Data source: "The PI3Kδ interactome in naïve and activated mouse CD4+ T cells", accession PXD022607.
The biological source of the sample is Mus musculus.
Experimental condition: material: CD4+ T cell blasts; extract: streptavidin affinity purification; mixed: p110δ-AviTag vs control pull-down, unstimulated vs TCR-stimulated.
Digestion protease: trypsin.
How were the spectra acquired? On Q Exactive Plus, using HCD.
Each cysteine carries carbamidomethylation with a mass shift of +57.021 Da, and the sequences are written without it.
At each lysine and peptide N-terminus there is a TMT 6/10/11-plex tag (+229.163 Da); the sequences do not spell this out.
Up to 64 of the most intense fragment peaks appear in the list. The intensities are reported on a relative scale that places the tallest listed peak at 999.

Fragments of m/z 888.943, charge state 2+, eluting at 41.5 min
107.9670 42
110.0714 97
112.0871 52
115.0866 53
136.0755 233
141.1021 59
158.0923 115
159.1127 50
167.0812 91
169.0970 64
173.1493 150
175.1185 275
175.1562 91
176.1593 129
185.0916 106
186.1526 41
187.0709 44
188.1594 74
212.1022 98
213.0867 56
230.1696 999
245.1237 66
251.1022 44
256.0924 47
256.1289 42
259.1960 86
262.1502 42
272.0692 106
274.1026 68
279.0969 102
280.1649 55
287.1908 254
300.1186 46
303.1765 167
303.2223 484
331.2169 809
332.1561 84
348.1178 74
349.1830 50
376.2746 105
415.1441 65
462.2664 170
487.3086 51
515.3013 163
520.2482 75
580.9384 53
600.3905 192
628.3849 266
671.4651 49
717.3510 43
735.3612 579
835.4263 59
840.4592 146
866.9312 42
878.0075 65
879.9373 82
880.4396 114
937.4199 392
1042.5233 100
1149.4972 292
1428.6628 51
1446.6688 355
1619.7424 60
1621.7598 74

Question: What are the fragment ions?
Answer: cleaved tag 230.1696 | b1 331.2169 | y7 735.3612 | a1 303.2223 | y9 937.4199 | y14 1446.6688 | y11 1149.4972 | y1 175.1185 | b4 628.3849 | a4 600.3905 | y4 462.2664 | b3 515.3013 | b6 840.4592 | y1-NH3 158.0923 | precursor-H2O++ 13C 880.4396 | PS internal 185.0916 | b8 1042.5233 | PS-H2O internal 167.0812 | y3-NH3 332.1561 | precursor-H2O++ 879.9373 | SGE internal 274.1026 | y2-NH3 245.1237 | PDSD internal 415.1441 | PD internal 213.0867 | Imm-R-NH3 112.0871 | a3 487.3086 | y14-H2O 1428.6628 | y3 349.1830 | SGE-H2O internal 256.0924 | PDS internal 300.1186 | GE internal 187.0709 | y7-H2O 717.3510 | y2 262.1502

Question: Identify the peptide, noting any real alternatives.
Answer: TPSLPDSDSGELSSR
Confidence: confident

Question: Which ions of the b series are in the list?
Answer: b1, b3, b4, b6 and b8.

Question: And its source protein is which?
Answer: Enhancer of polycomb homolog 1 (Epc1, Q8C9X6), residues 532 to 546.

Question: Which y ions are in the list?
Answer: y1, y2, y3, y4, y7, y9, y11 and y14.